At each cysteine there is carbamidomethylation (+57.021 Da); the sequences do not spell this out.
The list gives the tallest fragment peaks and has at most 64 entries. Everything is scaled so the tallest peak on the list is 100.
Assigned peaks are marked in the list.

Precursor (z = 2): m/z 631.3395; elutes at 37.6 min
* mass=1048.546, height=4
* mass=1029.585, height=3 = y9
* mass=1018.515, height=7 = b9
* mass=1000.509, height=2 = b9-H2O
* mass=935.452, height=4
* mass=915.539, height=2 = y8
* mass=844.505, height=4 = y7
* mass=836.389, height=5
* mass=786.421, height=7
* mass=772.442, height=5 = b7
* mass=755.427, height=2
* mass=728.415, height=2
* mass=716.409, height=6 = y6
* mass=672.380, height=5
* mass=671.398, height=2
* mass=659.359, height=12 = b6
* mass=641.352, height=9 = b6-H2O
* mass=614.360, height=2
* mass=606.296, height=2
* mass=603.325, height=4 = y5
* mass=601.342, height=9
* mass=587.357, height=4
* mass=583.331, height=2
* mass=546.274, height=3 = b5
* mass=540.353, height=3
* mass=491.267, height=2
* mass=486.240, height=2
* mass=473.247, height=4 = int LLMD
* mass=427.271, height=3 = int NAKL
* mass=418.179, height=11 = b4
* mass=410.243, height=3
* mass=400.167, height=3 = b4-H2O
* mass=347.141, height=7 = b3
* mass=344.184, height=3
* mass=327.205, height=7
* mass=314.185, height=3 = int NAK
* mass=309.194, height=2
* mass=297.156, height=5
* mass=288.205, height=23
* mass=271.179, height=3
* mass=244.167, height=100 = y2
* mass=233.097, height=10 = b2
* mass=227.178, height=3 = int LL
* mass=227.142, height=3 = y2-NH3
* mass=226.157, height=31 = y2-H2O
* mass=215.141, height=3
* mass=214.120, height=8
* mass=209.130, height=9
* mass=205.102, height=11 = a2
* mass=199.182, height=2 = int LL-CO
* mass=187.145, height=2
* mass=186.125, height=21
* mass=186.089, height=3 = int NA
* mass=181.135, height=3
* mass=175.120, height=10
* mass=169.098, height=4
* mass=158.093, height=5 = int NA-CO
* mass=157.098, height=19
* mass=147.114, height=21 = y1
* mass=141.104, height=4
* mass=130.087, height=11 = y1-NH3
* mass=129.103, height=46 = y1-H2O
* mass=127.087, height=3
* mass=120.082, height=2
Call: TMNAKLLMDPK
Reliability: 0.99
Modified residues: none
Formula: C54H96N14O16S2
Error: +5.9 ppm
Backbone bonds with an ion: 8 of 10
Source protein: Interleukin-12 subunit alpha (IL12A, P29459)
Location: 140-150
Protein's organism: Homo sapiens
Neutral mass: 1260.664 Da

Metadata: Taxonomy: Homo sapiens. Enzyme: trypsin. Note that fragmentation was by HCD.